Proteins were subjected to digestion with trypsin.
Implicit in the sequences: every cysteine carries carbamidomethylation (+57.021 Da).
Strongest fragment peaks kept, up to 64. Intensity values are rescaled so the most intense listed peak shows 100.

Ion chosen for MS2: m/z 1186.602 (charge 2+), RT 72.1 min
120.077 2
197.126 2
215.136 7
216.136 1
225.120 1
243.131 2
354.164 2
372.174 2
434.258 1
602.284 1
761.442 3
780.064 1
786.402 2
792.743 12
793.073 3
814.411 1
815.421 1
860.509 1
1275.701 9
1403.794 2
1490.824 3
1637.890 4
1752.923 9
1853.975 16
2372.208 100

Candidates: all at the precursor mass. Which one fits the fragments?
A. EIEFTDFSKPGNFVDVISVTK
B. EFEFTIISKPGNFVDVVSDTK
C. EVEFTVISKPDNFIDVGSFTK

Answer: A, EIEFTDFSKPGNFVDVISVTK. b and y ions that find a matching peak: 11 for A, 0 for B and 0 for C.

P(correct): 99%
Peak annotations: 215.136 a2; 225.120 b2-H2O; 243.131 b2; 354.164 b3-H2O; 372.174 b3; 434.258 y4; 602.284 b5-H2O; 761.442 y7; 860.509 y8; 1275.701 y12; 1403.794 y13; 1490.824 y14; 1637.890 y15; 1752.923 y16; 1853.975 y17; 2372.208 prec